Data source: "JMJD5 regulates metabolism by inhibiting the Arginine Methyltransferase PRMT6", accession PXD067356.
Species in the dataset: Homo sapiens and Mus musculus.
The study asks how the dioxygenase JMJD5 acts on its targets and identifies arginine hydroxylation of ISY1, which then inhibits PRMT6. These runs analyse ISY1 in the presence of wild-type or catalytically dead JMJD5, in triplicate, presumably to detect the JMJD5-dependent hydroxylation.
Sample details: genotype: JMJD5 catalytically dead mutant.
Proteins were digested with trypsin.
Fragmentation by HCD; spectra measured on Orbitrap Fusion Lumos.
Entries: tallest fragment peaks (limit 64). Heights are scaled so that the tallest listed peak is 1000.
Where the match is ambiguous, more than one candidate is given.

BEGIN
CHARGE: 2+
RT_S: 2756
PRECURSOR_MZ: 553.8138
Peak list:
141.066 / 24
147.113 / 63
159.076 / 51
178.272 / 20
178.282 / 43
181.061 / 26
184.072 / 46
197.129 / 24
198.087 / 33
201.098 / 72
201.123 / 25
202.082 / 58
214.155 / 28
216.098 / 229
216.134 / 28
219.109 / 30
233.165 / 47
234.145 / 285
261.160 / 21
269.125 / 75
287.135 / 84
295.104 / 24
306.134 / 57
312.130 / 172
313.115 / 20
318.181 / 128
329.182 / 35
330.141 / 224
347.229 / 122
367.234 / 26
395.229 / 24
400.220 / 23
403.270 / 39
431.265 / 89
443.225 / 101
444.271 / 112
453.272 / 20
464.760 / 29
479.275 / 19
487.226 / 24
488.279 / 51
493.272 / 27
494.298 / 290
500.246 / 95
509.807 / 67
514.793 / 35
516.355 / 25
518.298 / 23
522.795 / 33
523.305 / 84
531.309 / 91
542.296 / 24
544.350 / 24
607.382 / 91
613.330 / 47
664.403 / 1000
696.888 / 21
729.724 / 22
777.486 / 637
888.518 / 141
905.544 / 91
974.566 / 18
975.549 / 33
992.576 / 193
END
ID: (carb)-ASQLGIFISK, 0.85; or anything else, 0.15
Mods: carbamylation on the N-terminus
Monoisotopic mass: 1105.6132 Da
Mass error: -0.1 ppm
Matched intensity: 79%
Cleavages seen: 9 of 9
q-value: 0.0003
Peak identities:
664.40  y6
777.49  y7
494.30  y4
234.15  y2
216.10  int. SQ
330.14  b3
992.58  y9
312.13  b3-H2O
888.52  y8-NH3
318.18  int. GIF
347.23  y3
444.27  y8-H2O^2
443.23  b4
500.25  b5
905.54  y8
607.38  y5
431.27  int. LGIF
147.11  y1
202.08  b2
488.28  y9-NH3^2
613.33  b6
233.17  int. IF-CO
184.07  b2-H2O
329.18  int. SQL
975.55  y9-NH3
198.09  int. SQ-H2O
216.13  y2-H2O
201.12  int. IS
261.16  int. IF
313.12  b3-NH3
453.27  y8^2
974.57  y9-H2O